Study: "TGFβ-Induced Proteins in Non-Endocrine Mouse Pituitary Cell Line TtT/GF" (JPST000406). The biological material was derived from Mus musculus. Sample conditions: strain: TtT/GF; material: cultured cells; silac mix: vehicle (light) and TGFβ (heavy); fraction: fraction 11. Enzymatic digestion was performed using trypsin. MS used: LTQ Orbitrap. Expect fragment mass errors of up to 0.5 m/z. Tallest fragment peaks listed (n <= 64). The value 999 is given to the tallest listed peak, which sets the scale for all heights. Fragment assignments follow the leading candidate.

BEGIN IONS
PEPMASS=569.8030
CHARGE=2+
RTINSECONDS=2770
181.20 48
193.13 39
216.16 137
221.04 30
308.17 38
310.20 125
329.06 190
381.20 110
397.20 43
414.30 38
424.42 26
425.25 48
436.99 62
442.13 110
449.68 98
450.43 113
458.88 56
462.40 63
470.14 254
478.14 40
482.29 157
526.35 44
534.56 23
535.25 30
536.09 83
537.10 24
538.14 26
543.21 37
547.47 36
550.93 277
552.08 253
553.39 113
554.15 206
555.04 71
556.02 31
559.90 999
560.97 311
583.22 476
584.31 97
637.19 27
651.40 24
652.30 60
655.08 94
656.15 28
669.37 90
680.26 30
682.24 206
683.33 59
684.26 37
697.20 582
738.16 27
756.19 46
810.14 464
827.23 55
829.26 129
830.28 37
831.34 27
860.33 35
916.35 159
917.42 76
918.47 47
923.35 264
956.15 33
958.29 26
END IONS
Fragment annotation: 216.16 (b2); 310.20 (y2); 329.06 (b3); 442.13 (b4); 470.14 (y3); 652.30 (b6-NH3); 669.37 (b6); 680.26 (y5-NH3); 697.20 (y5); 810.14 (y6); 829.26 (b7); 830.28 (b7 M+1); 923.35 (y7); 958.29 (b8)
Top hit: TNLLQVC(+57.02)ER(+6.02)
Estimated confidence: 99%
Modified residues: carbamidomethylation on C7 and a heavy SILAC label on R9
Elemental formula: C40[13C]6H81N15O16S
Theoretical neutral mass: 1137.5908 Da
Mass error: +0.6 ppm
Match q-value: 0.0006
Protein match: Vinculin (Vcl, Q64727)
Species: Mus musculus
Residues whose order the peaks leave open: T1-N2, Q5-V6